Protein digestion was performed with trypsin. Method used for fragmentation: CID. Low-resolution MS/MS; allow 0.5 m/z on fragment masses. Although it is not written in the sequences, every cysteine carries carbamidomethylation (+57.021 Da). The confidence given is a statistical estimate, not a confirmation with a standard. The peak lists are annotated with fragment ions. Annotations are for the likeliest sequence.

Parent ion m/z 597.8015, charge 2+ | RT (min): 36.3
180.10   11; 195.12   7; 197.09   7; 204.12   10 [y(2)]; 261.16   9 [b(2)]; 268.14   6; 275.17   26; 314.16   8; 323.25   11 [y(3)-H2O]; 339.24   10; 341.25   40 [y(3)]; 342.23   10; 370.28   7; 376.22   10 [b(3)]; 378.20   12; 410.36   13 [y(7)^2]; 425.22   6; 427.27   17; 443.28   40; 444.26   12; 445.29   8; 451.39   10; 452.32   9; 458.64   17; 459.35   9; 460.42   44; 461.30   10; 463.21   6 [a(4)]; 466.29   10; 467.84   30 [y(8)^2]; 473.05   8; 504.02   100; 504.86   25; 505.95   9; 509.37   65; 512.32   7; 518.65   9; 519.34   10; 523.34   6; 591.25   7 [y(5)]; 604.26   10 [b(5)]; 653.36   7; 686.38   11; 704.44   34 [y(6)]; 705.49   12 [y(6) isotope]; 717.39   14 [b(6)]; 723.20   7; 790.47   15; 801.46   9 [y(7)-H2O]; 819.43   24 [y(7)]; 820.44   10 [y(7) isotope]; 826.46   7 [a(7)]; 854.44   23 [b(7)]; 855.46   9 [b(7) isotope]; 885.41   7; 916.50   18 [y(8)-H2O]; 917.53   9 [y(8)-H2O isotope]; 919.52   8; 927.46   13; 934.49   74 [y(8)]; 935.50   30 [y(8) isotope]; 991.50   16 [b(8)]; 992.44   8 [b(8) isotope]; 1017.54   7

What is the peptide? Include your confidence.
{"IM[+15.9949]DDLIHHGK": "very high"}

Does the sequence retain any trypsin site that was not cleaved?
No missed sites.